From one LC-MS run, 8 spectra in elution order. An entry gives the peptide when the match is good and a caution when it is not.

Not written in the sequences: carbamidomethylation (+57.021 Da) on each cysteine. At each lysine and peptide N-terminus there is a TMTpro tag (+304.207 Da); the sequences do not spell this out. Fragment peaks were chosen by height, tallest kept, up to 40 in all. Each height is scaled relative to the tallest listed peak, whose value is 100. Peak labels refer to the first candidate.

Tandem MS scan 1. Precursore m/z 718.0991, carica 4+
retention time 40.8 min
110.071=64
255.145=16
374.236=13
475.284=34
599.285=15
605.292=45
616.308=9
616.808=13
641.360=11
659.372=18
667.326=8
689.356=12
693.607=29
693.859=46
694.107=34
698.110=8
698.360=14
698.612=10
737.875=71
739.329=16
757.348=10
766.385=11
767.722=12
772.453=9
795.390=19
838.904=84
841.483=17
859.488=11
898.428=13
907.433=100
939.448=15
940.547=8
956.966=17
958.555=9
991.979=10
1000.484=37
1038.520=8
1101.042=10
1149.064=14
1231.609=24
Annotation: 907.433 is y16++, 838.904 is y15++, 737.875 is y13++, 110.071 is immonium H, 693.859 is parent-H3PO4++++ 13C, 605.292 is y16+++, 1000.484 is y18++, 475.284 is b2-H3PO4+, 694.107 is parent-H3PO4++++ 13C2, 693.607 is parent-H3PO4++++, 1231.609 is y11+, 795.390 is y14++, 659.372 is b4-H3PO4+, 956.966 is y17++, 255.145 is y2-NH3+, 739.329 is b4-H2O+, 939.448 is b6-H2O+, 1149.064 is y21++, 616.808 is y11++ 13C, 898.428 is y16-H2O++, 766.385 is y21+++, 859.488 is b6-H3PO4+, 991.979 is y18-NH3++, 757.348 is b4+, 616.308 is y11++, 958.555 is b7-H3PO4+, 772.453 is b5-H3PO4+, 667.326 is y18+++, 1038.520 is b7-H2O+
Likeliest peptide: S(+79.97)TPSLSVHSDSRPPSSTYQQAPR
How sure: likely, 70%
Also possible: ST(+79.97)PSLSVHSDSRPPSSTYQQAPR [long shot, 20%]
Too few site-determining ions to place the modification firmly.

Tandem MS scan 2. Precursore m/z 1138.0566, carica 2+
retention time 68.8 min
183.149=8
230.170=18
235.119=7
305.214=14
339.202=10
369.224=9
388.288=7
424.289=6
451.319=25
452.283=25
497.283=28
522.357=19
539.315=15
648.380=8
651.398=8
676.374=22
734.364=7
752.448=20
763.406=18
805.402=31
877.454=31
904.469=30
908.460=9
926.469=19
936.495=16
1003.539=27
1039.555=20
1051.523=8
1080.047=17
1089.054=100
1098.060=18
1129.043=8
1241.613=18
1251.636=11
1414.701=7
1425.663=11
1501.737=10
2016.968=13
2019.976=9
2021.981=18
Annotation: 1089.054 is parent-H3PO4++, 452.283 is b1+, 451.319 is y1+, 676.374 is b3+, 752.448 is y4+, 1039.555 is b6+, 926.469 is b5+, 522.357 is y2+, 763.406 is b4+, 1241.613 is b8+, 936.495 is y6-H3PO4+, 539.315 is b2+, 305.214 is tag ion, 1251.636 is y9-H3PO4+, 1425.663 is b10-H3PO4+, 1501.737 is y11-H3PO4+, 908.460 is b5-H2O+, 648.380 is a3+, 651.398 is y3+, 1051.523 is y7-H3PO4+, 1129.043 is parent-H2O++, 1414.701 is y10-H3PO4+, 424.289 is a1+
Likeliest peptide: FSHSYLSDS(+79.97)DTEAK
How sure: very likely, 90%
Also possible: none

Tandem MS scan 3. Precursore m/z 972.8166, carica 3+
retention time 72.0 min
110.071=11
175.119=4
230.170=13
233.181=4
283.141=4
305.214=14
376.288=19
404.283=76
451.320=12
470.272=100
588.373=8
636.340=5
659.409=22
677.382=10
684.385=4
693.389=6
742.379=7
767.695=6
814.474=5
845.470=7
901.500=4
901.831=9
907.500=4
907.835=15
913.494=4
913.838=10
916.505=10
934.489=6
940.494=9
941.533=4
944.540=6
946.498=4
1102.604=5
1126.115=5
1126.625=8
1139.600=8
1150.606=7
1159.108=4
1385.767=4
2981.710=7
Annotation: 470.272 is y4+, 404.283 is b1+, 659.409 is b4+, 376.288 is a1+, 305.214 is tag ion, 588.373 is b3+, 1139.600 is b9-H3PO4+, 742.379 is y10++, 693.389 is y10-H3PO4++, 636.340 is y8++, 283.141 is internal PGQ, 941.533 is b7+, 175.119 is y1+, 1385.767 is y10-H3PO4+
Likeliest peptide: VPSAPGQES(+79.97)PVPDTKST(+79.97)PPTR
How sure: toss-up, 60%
Also possible: VPSAPGQES(+79.97)PVPDTKS(+79.97)TPPTR [long shot, 15%]; VPSAPGQES(+79.97)PVPDT(+79.97)KSTPPTR [long shot, 10%]
Too few site-determining ions to place the modification firmly.

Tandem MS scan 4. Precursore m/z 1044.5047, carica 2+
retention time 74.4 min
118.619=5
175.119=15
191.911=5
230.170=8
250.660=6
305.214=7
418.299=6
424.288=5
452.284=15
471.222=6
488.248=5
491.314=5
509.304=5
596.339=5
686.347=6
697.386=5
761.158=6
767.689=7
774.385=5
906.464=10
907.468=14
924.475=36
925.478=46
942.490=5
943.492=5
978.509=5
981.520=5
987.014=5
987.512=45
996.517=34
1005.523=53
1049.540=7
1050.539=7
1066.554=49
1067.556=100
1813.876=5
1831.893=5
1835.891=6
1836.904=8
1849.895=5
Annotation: 1066.554 is y10+, 924.475 is b7-H3PO4+, 175.119 is y1+, 452.284 is b1+, 305.214 is tag ion, 686.347 is y6+, 471.222 is y4-NH3+, 424.288 is a1+, 488.248 is y4+, 509.304 is b2+, 697.386 is b4+, 596.339 is b3+
Likeliest peptide: FGSTGST(+79.97)PPVSPTPSER
How sure: toss-up, 55%
Also possible: FGSTGS(+79.97)TPPVSPTPSER [toss-up, 40%]
Too few site-determining ions to place the modification firmly.

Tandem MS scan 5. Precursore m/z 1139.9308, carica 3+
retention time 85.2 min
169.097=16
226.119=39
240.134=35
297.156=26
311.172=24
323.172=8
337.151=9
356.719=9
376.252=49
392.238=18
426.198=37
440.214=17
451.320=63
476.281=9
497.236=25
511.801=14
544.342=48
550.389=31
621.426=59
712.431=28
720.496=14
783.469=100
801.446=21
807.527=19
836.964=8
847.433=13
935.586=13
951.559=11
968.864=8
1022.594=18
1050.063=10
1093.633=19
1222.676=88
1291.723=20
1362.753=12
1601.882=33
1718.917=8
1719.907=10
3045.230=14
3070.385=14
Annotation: 783.469 is b6+, 1222.676 is b11+, 451.320 is y1+, 621.426 is y3+, 376.252 is b1+, 544.342 is b3+, 226.119 is internal PQ, 426.198 is internal AEPQ, 240.134 is internal APA, 1601.882 is y14-H3PO4+, 550.389 is y2+, 712.431 is b5+, 297.156 is internal PQA, 497.236 is internal PQAEA, 311.172 is internal APAA, 801.446 is y14-H3PO4++, 1291.723 is y10-H3PO4+, 807.527 is y5+, 1093.633 is b10+, 1022.594 is b9+, 440.214 is internal PAAAE, 169.097 is internal PA, 720.496 is y4+, 935.586 is y6+, 1362.753 is y11-H3PO4+, 951.559 is b8+, 1719.907 is b16+ 13C, 836.964 is y15-H3PO4++, 1718.917 is b16+
Likeliest peptide: APAPAAPAAAEPQAEAPAAAASS(+79.97)EQSVAVK
How sure: toss-up, 50%
Also possible: APAPAAPAAAEPQAEAPAAAAS(+79.97)SEQSVAVK [toss-up, 45%]
Too few site-determining ions to place the modification firmly.

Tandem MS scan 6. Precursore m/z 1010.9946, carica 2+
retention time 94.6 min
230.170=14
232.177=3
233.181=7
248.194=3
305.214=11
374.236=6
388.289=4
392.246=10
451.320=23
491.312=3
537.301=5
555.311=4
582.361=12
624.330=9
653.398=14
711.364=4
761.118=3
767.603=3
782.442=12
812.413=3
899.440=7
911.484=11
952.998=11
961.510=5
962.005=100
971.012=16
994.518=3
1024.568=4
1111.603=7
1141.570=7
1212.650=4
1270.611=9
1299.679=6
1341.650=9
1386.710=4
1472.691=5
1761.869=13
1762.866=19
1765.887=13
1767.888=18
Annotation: 962.005 is parent-H3PO4++, 451.320 is y1+, 653.398 is y3+, 782.442 is y4+, 582.361 is y2+, 911.484 is y5+, 305.214 is tag ion, 392.246 is b1+, 1341.650 is b10-H3PO4+, 624.330 is b3-H3PO4+, 1270.611 is b9-H3PO4+, 1141.570 is b8-H3PO4+, 899.440 is b6-H3PO4+, 1111.603 is y7+, 1299.679 is y9+, 1472.691 is b11-H3PO4+, 537.301 is b2-H2O+, 1024.568 is y6+, 711.364 is b4-H3PO4+, 1212.650 is y8+, 555.311 is b2+, 812.413 is b5-H3PO4+
Likeliest peptide: SYS(+79.97)STSIEEAMK
How sure: very likely, 85%
Also possible: S(+79.97)YSSTSIEEAMK [long shot, 10%]
Too few site-determining ions to place the modification firmly.

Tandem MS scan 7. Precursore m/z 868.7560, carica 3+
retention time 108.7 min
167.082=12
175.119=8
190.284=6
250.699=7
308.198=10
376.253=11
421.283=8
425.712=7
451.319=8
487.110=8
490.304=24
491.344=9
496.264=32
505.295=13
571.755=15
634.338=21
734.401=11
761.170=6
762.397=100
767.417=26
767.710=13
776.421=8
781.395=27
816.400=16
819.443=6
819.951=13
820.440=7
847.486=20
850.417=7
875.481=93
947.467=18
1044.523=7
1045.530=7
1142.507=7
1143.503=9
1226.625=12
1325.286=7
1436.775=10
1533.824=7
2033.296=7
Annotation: 762.397 is b4+, 875.481 is b5+, 496.264 is y4+, 781.395 is y7+, 634.338 is b3+, 847.486 is a5+, 947.467 is y9-H3PO4+, 816.400 is y15-H3PO4++, 571.755 is y10++, 505.295 is b2+, 734.401 is a4+, 376.253 is b1+, 308.198 is internal LPP, 1143.503 is y10+ 13C, 175.119 is y1+, 421.283 is internal LPPL, 1045.530 is y10-H3PO4+ 13C, 1044.523 is y10-H3PO4+, 425.712 is y8-H3PO4++, 850.417 is y8-H3PO4+, 1142.507 is y10+
Likeliest peptide: AEEQLPPLLS(+79.97)PPS(+79.97)PSTPHSR
How sure: near certain, 98%
Also possible: none

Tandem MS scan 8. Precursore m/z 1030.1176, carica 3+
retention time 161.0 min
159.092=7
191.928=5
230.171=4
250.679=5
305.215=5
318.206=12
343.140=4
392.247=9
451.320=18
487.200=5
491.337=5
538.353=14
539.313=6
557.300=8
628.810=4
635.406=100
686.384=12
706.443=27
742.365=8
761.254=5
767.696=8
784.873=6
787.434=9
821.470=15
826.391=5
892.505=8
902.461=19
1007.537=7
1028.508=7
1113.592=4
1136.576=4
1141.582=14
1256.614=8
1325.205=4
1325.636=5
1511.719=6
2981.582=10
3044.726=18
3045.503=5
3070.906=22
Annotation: 635.406 is y3+, 706.443 is y4+, 902.461 is b5+, 451.320 is y1+, 821.470 is y5+, 538.353 is y2+, 1141.582 is b8-H3PO4+, 686.384 is b3+, 318.206 is y3++, 787.434 is b4+, 392.247 is b1+, 1256.614 is b9-H3PO4+, 892.505 is y6+, 1007.537 is y7+, 159.092 is immonium W, 1028.508 is b7-H3PO4+, 539.313 is b2+, 305.215 is tag ion, 1136.576 is y8+
Likeliest peptide: SFFTDGS(+79.97)LDS(+79.97)WGTSEDADAPSK
How sure: toss-up, 40%
Also possible: SFFTDGS(+79.97)LDSWGTS(+79.97)EDADAPSK [toss-up, 40%]; SFFTDGS(+79.97)LDSWGT(+79.97)SEDADAPSK [long shot, 15%]
Too few site-determining ions to place the modification firmly.

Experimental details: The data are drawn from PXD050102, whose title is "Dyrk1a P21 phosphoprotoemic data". Sample source (organism): Mus musculus. Whole brains snap-frozen, trypsin-digested, fractionated by solid-phase extraction; phosphopeptides enriched by site-specific antibody immunoaffinity (protein A beads); LC-MS/MS on Orbitrap Fusion. Sample conditions: material: whole brain; time: postnatal day 21; extract: phosphopeptide immunoaffinity enrichment. The proteins underwent trypsin digestion. Note that the data were acquired on Orbitrap Fusion with HCD fragmentation.